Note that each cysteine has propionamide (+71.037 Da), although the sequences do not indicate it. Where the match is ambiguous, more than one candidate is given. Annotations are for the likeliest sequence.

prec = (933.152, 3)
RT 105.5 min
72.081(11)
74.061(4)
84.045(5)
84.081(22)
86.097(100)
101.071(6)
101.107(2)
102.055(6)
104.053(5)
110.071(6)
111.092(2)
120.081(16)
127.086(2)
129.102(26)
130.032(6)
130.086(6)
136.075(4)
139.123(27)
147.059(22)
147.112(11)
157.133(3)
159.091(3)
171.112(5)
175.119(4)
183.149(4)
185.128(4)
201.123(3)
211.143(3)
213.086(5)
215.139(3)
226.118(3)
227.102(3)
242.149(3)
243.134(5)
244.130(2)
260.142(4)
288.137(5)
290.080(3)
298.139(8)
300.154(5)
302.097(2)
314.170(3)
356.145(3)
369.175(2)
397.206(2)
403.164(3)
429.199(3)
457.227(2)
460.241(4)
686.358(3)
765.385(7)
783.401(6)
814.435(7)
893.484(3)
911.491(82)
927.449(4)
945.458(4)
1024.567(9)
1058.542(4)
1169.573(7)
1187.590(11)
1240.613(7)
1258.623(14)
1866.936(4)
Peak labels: 147.11 -> y1 +K; 74.06 -> y1^2; 460.24 -> y4 +PTD; 814.44 -> y7 +PTR; 911.49 -> y8 +P; 1024.57 -> y9 +L; 244.13 -> b2 +KD; 945.46 -> b10; 1058.54 -> b11 +L; 1187.59 -> b12 +E; 1258.62 -> b13 +A; 686.36 -> b14^2 +L; 129.10 -> y1-18; 130.09 -> y1-17; 893.48 -> y8-18; 226.12 -> b2-18; 227.10 -> b2-17; 927.45 -> b10-18; 1169.57 -> b12-18; 1240.61 -> b13-18; 101.11 -> a1; 157.13 -> internal AL-28; 183.15 -> internal LP-28; 185.13 -> internal AL; 211.14 -> internal LP; 215.14 -> internal TL; 243.13 -> internal LE; 260.14 -> internal CI-28; 288.14 -> internal CI; 290.08 -> internal DC; 300.15 -> internal ALD; 314.17 -> internal LEA; 403.16 -> internal LDC; 429.20 -> internal EALD; 84.05 -> immonium E-18; 84.08 -> immonium K-17; 86.10 -> immonium L/I; 102.06 -> immonium E
First choice: KDGNASGTTLLEALDCILPPTRPTDK - probable
Molecular formula: C119H201N33O42S | Calculated mass: 2796.4328 Da | Explained intensity: 70% | Bonds covered: 11 of 25 | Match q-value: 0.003

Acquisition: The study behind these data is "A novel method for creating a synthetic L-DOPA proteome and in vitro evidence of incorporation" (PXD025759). The sample was obtained from Homo sapiens. SH-SY5Y pellets lysed in urea/thiourea/C7BzO, reduced (TCEP), acrylamide-alkylated, trypsin digested, C18 cleaned; pooled digest reacted with tyrosinase (borate, ascorbate, hydroxylamine, 30 °C 4 h), 3 kDa filtered; nanoLC C18 140 min, Q Exactive Plus DDA top12. Recorded for this sample: strain: SH-SY5Y; material: cell lysate tryptic digest (pooled, untreated cells); treatment: none (unconverted control digest); dose: none. Proteins were proteolysed with trypsin.